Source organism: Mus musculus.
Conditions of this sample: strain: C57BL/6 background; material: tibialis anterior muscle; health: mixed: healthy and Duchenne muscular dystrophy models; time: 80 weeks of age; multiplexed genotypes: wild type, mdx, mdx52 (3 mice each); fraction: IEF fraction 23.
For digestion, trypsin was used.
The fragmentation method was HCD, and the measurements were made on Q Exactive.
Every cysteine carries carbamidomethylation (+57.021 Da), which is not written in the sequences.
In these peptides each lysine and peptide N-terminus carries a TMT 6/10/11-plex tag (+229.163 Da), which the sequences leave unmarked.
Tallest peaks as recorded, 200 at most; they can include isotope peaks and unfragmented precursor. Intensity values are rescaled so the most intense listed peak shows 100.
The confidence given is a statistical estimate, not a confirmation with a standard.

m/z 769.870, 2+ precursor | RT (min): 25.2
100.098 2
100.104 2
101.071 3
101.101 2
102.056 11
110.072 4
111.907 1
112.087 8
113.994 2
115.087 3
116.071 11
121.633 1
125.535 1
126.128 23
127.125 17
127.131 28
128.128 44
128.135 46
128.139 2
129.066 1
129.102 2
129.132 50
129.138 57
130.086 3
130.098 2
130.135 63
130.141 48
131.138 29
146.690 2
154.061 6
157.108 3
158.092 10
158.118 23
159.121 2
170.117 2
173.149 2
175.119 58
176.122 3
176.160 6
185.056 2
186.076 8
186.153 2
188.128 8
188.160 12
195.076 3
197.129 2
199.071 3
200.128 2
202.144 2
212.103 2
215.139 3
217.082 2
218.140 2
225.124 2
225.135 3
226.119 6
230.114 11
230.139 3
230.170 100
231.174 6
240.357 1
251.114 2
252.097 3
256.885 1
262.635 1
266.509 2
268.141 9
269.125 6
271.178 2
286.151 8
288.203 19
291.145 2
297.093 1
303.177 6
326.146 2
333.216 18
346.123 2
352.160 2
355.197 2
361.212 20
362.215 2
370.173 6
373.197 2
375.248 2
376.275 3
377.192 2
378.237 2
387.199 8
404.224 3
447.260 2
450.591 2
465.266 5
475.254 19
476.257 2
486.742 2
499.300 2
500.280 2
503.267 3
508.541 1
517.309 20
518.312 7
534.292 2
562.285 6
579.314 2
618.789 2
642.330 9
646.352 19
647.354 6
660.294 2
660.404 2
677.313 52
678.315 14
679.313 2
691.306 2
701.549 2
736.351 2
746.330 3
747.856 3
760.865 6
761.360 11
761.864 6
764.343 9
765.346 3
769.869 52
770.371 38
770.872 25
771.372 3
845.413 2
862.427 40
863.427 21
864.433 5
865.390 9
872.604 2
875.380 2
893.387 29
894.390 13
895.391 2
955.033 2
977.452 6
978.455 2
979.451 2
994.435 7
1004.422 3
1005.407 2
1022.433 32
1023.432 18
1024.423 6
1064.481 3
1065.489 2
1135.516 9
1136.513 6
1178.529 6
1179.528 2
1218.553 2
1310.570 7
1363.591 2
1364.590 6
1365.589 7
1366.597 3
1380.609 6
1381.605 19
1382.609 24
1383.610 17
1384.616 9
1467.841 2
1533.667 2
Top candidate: MNSDSEELTQR [99%]
Formula: C58[13C]4H104N17[15N]O25S | Explained intensity: 78% | Backbone bonds with an ion: 10 of 10 | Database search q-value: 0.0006 | Organism: Mus musculus | Order not fixed by the main ion series: none
Matched peaks: 101.071 is Q immonium; 102.056 is E immonium; 112.087 is R-NH3 immonium; 126.128 is tag reporter; 127.125 is tag reporter; 127.131 is tag reporter; 128.128 is tag reporter; 128.135 is tag reporter; 128.139 is tag reporter; 129.132 is tag reporter; 129.138 is tag reporter; 130.135 is tag reporter; 130.141 is tag reporter; 131.138 is tag reporter; 157.108 is y1-H2O; 158.092 is y1-NH3; 175.119 is y1; 176.122 is y1 isotope; 197.129 is int. LT-H2O; 199.071 is int. SE-H2O; 212.103 is int. TQ-H2O; 215.139 is int. LT; 217.082 is int. SE; 230.114 is int. TQ; 230.170 is whole tag; 231.174 is whole tag isotope; 286.151 is y2-NH3; 303.177 is y2; 333.216 is a1; 346.123 is int. SEE; 361.212 is b1; 362.215 is b1 isotope; 387.199 is y3-NH3; 404.224 is y3; 447.260 is a2; 475.254 is b2; 476.257 is b2 isotope; 499.300 is y4-H2O; 500.280 is y4-NH3; 517.309 is y4; 518.312 is y4 isotope; 534.292 is a3; 562.285 is b3; 646.352 is y5; 647.354 is y5 isotope; 677.313 is b4; 678.315 is b4 isotope; 679.313 is b4 2nd isotope; 736.351 is a5; 746.330 is b5-H2O; 760.865 is prec-H2O++; 761.360 is prec-NH3++; 761.864 is prec-NH3++ isotope; 764.343 is b5; 765.346 is b5 isotope; 769.869 is prec++; 770.371 is prec++ isotope; 770.872 is prec++ 2nd isotope; 771.372 is prec++ 3rd isotope; 862.427 is y7; 863.427 is y7 isotope; 864.433 is y7 2nd isotope; 865.390 is a6; 875.380 is b6-H2O; 893.387 is b6; 894.390 is b6 isotope; 895.391 is b6 2nd isotope; 977.452 is y8; 978.455 is y8 isotope; 979.451 is y8 2nd isotope; 994.435 is a7; 1004.422 is b7-H2O; 1005.407 is b7-NH3; 1022.433 is b7; 1023.432 is b7 isotope; 1064.481 is y9; 1065.489 is y9 isotope; 1135.516 is b8; 1136.513 is b8 isotope; 1178.529 is y10; 1179.528 is y10 isotope; 1218.553 is b9-H2O